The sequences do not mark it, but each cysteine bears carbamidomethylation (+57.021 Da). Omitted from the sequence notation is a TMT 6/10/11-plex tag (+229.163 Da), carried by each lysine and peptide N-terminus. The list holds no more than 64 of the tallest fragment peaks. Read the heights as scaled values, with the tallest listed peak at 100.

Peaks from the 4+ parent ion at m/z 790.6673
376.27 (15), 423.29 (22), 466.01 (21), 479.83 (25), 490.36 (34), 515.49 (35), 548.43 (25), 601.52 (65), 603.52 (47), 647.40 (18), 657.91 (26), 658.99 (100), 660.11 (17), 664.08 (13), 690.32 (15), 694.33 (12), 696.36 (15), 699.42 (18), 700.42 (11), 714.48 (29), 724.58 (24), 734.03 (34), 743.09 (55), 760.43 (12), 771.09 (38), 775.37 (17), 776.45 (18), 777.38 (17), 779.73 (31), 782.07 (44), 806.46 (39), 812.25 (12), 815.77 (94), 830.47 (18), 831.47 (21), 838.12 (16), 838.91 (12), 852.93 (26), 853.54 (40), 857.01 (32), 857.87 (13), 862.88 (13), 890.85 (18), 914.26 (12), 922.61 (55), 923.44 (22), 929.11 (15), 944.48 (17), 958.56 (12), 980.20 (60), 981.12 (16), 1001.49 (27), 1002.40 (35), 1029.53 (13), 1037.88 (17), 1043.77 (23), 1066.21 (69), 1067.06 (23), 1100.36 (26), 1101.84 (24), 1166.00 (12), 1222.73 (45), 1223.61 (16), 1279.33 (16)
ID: RLFAQLAGDDMEVSATELMNILNK, carrying a sodium ion in place of a proton (+21.982 Da) at an undetermined site - 0.90
Protein: Calpain small subunit 1 (CAPNS1, P04632)
Organism: Homo sapiens
Neutral mass: 3158.640 Da
Identified fragments:
- 658.99: b10++
- 1066.21: y17++
- 601.52: b9++
- 980.20: y15++
- 743.09: y11++
- 922.61: y14++
- 603.52: y3
- 515.49: b7++
- 490.36: y2
- 857.01: y13++
- 1100.36: b18++
- 479.83: b6++
- 724.58: b11++
- 1101.84: y18++
- 1043.77: b17++
- 423.29: b5++
- 830.47: y5
- 1037.88: y16++
- 944.48: y6-NH3
- 1279.33: b21++
- 376.27: y1
- 1029.53: b7
- 664.08: y9++
- 1166.00: b19++
- 958.56: b6

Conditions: The origin of the sample is Homo sapiens. Protein digestion was performed with trypsin. MS/MS on Orbitrap Fusion Lumos, fragmentation by CID. Fragment tolerance: 0.5 m/z.